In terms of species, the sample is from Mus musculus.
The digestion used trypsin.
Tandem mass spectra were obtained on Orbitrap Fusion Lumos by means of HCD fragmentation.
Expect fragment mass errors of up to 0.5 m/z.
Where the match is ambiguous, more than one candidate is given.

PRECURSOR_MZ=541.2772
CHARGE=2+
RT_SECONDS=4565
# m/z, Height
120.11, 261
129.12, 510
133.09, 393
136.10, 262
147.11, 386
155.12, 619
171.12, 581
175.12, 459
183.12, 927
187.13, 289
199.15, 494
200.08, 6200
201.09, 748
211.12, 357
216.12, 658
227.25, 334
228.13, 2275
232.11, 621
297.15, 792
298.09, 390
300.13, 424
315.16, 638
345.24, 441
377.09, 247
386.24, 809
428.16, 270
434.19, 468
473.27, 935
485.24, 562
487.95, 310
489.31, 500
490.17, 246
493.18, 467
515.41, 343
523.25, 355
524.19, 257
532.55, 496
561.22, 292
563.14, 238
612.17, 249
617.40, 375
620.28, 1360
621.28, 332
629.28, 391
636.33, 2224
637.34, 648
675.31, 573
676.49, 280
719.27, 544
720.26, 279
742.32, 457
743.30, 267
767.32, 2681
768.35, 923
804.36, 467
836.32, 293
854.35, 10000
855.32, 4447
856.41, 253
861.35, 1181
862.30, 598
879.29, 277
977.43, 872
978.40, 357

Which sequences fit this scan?
1) NLSMYQIGR 0.99

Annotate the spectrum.
- y7, 854.35
- a2, 200.08
- y7 M+1, 855.32
- y6, 767.32
- b2, 228.13
- y5, 636.33
- y4, 473.27
- y6 M+1, 768.35
- b3-H2O, 297.15
- y5 M+1, 637.34
- b3, 315.16
- y2, 232.11
- b6-H2O, 719.27
- y1, 175.12
- y3, 345.24
- b2-NH3, 211.12
- y7-H2O, 836.32
- b4-H2O, 428.16
- imm. Y, 136.10

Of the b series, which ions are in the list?
b2 and b3.